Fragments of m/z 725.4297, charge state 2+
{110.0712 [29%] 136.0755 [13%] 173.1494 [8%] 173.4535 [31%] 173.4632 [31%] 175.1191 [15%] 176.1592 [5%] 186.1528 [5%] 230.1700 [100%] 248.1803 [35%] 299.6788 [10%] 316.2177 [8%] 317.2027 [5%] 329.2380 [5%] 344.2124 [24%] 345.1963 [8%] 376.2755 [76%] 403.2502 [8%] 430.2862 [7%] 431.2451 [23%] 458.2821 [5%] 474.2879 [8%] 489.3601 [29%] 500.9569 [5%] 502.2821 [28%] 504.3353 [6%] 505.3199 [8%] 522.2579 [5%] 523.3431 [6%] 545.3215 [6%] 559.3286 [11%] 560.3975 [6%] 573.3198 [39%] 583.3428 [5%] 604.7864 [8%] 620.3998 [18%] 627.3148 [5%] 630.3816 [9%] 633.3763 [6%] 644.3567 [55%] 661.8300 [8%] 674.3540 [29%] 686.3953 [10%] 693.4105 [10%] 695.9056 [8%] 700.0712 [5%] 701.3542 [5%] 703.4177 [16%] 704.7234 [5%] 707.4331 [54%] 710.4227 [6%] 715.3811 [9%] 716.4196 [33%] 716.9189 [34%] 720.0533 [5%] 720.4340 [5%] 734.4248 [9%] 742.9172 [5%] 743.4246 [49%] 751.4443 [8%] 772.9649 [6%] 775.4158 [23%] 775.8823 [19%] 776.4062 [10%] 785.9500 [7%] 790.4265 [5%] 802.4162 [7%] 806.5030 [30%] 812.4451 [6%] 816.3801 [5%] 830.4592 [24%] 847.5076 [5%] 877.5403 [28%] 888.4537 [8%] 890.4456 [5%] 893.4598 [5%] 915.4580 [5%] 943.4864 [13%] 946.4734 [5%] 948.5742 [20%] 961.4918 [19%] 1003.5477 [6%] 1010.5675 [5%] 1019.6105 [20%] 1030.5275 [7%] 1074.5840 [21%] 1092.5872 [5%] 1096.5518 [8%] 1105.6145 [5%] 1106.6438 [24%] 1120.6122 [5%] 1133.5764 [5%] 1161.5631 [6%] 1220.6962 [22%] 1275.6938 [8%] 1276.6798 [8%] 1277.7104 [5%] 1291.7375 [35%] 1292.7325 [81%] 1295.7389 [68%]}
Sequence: (+229.16)-NSAAAVSMLK(+229.16) 99%
PTMs: a TMT 6/10/11-plex tag on the N-terminus and a TMT 6/10/11-plex tag on K10; Elemental formula: C57[13C]8H114N14[15N]2O18S; Calculated mass: 1448.8427 Da; Intensity explained: 49%; Cleavages seen: 9 of 9; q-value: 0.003; Order not fixed by the main ion series: none
Fragment ions: tag ion = 230.1700, y1 = 376.2755, b5 = 644.3567, y4 = 707.4331, b6 = 743.4246, b4 = 573.3198, precursor-NH3 2+ = 716.9189, precursor-H2O 2+ = 716.4196, y5 = 806.5030, y2 = 489.3601, b3 = 502.2821, y6 = 877.5403, b1 = 344.2124, b7 = 830.4592, y9 = 1106.6438, b2 = 431.2451, b9 = 1074.5840, y8 = 1019.6105, y7 = 948.5742, b8 = 961.4918, y3 = 620.3998, b8-H2O = 943.4864, a1 = 316.2177, a2 = 403.2502, a3 = 474.2879, b7-H2O = 812.4451, a4 = 545.3215

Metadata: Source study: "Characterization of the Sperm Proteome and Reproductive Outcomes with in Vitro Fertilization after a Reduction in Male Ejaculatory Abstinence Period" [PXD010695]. The biological material was derived from Homo sapiens. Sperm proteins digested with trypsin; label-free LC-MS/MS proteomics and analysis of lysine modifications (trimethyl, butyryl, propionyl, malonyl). Recorded for this sample: material: sperm from semen; clinical group: normal. The proteins were cleaved with trypsin. For these measurements the instrument was Orbitrap Fusion and fragmentation was done by HCD.